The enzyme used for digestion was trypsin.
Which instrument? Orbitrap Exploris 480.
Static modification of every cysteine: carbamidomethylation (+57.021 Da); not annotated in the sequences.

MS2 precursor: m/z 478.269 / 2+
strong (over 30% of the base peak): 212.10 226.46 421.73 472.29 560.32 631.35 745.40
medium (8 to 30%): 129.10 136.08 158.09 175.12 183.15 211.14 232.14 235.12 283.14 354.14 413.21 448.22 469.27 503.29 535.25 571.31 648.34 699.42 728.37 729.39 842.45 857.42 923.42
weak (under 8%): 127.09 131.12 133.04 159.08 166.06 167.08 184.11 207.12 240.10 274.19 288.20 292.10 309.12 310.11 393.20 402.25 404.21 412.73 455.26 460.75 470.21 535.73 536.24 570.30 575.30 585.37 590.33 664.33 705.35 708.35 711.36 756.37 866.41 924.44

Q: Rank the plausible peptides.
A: LPNAGTQVR (99%)

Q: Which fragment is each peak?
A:
175.12  y1
274.19  y2
402.25  y3
503.29  y4
560.32  y5
631.35  y6
745.40  y7
842.45  y8
421.73  y8++
211.14  b2
158.09  y1-NH3
728.37  y7-NH3
412.73  y8-H2O++
413.21  y8-NH3++
183.15  a2
469.27  parent-H2O++
159.08  int GT
184.11  int PN-CO
212.10  int PN
283.14  int PNA

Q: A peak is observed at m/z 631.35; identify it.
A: Assignment for m/z 631.35: y6, i.e. the last 6 residues (AGTQVR), charge 1+.

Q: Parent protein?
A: Integrin alpha-6 (ITGA6, P23229), residues 1029 to 1037.

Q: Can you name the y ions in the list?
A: y1, y2, y3, y4, y5, y6, y7 and y8.